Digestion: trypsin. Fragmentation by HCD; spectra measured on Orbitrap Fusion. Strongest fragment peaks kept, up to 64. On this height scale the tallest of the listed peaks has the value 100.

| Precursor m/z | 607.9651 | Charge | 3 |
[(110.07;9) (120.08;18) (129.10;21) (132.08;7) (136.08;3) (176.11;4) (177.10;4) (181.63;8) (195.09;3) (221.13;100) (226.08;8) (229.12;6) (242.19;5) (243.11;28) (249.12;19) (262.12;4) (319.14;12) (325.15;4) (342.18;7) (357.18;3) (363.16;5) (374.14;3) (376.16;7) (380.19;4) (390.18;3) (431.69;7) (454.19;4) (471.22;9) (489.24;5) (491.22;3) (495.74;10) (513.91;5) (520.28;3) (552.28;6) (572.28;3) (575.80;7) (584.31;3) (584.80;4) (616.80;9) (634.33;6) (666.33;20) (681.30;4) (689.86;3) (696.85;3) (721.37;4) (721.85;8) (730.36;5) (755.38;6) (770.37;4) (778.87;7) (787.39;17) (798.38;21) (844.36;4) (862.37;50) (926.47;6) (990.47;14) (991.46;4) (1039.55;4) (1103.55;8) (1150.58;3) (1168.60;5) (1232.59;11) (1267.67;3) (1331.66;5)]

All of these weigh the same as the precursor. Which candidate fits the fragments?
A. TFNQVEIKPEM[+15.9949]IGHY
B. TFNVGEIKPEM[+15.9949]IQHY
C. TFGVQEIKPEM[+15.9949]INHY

The answer is A. The number of matched b and y ions is 18 for A, 5 for B and 3 for C.

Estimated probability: 99%
Marked peaks:
319.14 → y2
376.16 → y3
489.24 → y4
862.37 → y7
431.69 → y7 2+
990.47 → y8
495.74 → y8 2+
1103.55 → y9
552.28 → y9 2+
1232.59 → y10
616.80 → y10 2+
1331.66 → y11
666.33 → y11 2+
730.36 → y12 2+
787.39 → y13 2+
249.12 → b2
363.16 → b3
491.22 → b4
798.38 → y7-CH4SO
844.36 → y7-H2O
926.47 → y8-CH4SO
1267.67 → y11-CH4SO
634.33 → y11-CH4SO 2+
721.85 → y12-NH3 2+
778.87 → y13-NH3 2+
572.28 → b5-H2O
1039.55 → b9-H2O
520.28 → b9-H2O 2+
1168.60 → b10-H2O
584.80 → b10-H2O 2+
221.13 → a2
195.09 → internal GH
229.12 → internal VE
242.19 → internal IK
243.11 → internal NQ
262.12 → internal FN
342.18 → internal NQV
357.18 → internal QVE
374.14 → internal PEM[+15.9949]
390.18 → internal FNQ
471.22 → internal NQVE
681.30 → internal PEM[+15.9949]IGH
110.07 → immonium H
120.08 → immonium F
136.08 → immonium Y